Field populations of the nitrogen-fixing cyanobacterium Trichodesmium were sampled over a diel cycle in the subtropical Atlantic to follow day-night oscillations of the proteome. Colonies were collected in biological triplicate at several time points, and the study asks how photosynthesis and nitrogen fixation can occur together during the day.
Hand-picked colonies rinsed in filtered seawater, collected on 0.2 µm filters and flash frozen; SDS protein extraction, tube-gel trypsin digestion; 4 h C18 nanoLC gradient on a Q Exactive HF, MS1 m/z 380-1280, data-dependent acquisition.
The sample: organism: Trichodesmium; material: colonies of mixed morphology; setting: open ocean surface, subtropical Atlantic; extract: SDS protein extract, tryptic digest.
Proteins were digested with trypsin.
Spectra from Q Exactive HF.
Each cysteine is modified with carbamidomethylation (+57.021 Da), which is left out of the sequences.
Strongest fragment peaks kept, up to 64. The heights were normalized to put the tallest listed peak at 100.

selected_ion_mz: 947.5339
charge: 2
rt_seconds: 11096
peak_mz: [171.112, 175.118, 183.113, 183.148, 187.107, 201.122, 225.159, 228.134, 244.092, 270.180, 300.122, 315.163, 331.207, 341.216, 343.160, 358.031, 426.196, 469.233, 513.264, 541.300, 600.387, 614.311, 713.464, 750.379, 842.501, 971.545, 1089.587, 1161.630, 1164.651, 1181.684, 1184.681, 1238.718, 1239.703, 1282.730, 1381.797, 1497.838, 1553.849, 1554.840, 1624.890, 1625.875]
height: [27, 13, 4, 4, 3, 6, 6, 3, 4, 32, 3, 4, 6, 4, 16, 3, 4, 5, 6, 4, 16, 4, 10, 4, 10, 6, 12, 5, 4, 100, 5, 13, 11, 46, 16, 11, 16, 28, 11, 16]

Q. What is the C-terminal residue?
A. R, arginine.

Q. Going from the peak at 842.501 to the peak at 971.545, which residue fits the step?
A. Gap: 129.044 | Match: glutamate (E) | Residue mass: 129.043

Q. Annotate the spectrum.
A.
y1 +R	175.12
y3 +GV	331.21
y7	713.46
y8 +E	842.50
y9 +E	971.55
y11 +PI	1181.68
y12 +T	1282.73
y13 +V	1381.80
y15 +GD	1553.85
y16 +A	1624.89
b2 +GI	171.11
b3 +V	270.18
b4 +A	341.22
b6 +GD	513.26
y11-NH3	1164.65
int(VT-H2O)	183.11
int(VT)	201.12
int(VAG)	228.13
int(AGD)	244.09
int(VAGD)	343.16
y15+i	1554.84

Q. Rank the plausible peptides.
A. GIVAGDVTPIEEIGLVGVR, very strong

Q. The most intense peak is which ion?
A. The peak at m/z 1181.684 belongs to y11, i.e. the last 11 residues (PIEEIGLVGVR), charge 1+.

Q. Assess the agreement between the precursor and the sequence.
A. The m/z calculates to 947.5358, so the error is -2.0 ppm.

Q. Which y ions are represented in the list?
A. y1, y3, y7, y8, y9, y11, y12, y13, y15 and y16.

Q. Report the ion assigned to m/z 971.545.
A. mz=971.545; ion=y9; description=the last 9 residues (EEIGLVGVR), charge 1+